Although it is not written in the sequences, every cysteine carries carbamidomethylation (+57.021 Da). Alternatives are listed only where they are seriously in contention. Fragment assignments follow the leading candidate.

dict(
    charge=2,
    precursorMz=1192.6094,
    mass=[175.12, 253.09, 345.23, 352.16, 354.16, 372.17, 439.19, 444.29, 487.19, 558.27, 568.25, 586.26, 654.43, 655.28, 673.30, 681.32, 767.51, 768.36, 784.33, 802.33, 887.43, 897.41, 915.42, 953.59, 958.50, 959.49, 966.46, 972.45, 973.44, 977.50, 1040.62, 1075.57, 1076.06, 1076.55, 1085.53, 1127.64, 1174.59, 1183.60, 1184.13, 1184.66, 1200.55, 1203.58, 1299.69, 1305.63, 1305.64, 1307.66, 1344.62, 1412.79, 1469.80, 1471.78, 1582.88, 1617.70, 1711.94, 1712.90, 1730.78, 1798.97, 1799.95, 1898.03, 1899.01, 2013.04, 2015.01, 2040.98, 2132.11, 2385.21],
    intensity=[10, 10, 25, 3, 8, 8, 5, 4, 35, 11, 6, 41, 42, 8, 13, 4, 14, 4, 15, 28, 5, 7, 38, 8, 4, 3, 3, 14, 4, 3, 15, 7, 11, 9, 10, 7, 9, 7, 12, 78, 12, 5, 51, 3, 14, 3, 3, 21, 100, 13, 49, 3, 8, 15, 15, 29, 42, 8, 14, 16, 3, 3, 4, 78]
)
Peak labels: 175.12 -> y1 +R, 345.23 -> y3 +GI, 444.29 -> y4 +V, 654.43 -> y6 +PL, 767.51 -> y7 +L, 953.59 -> y9 +GE, 1040.62 -> y10 +S, 1127.64 -> y11 +S, 1184.66 -> y12 +G, 1299.69 -> y13 +D, 1412.79 -> y14 +L, 1469.80 -> y15 +G, 1582.88 -> y16 +L, 1711.94 -> y17 +E, 1798.97 -> y18 +S, 1898.03 -> y19 +V, 2013.04 -> y20 +D, 1075.57 -> y21++ +H, 372.17 -> b3 +FSH, 487.19 -> b4 +D, 586.26 -> b5 +V, 673.30 -> b6 +S, 802.33 -> b7 +E, 915.42 -> b8 +L, 972.45 -> b9 +G, 1085.53 -> b10 +L, 1200.55 -> b11 +D, 1344.62 -> b13 +GS, 1617.70 -> b16 +SGE, 1730.78 -> b17 +L, 2132.11 -> y21-H2O, 354.16 -> b3-H2O, 568.25 -> b5-H2O, 655.28 -> b6-H2O, 784.33 -> b7-H2O, 897.41 -> b8-H2O, 558.27 -> a5, 887.43 -> a8, 1183.60 -> p-H2O++, 253.09 -> int(HD), 352.16 -> int(HDV), 439.19 -> int(SHDV)
Match: FSHDVSELGLDGSSGELPLVGIR 99%
Formula: C104H166N28O36
Calculated mass: 2383.2020 Da
Explained intensity: 76%
From protein: Protein disulfide-isomerase (pdia3, A0A8M1NXI0)
Position in protein: 297-319
Species: Danio rerio
Residues whose order the peaks leave open: F1-S2, G15-E16, P18-L19, G21-I22

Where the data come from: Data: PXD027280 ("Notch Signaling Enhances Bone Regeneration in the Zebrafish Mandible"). Organism: Danio rerio. Conditions of this sample: material: regenerating mandible tissue. For digestion, trypsin was used. For these measurements the instrument was Q Exactive HF. Fragment m/z values are singly charged equivalents where a charge could be assigned, and as recorded otherwise.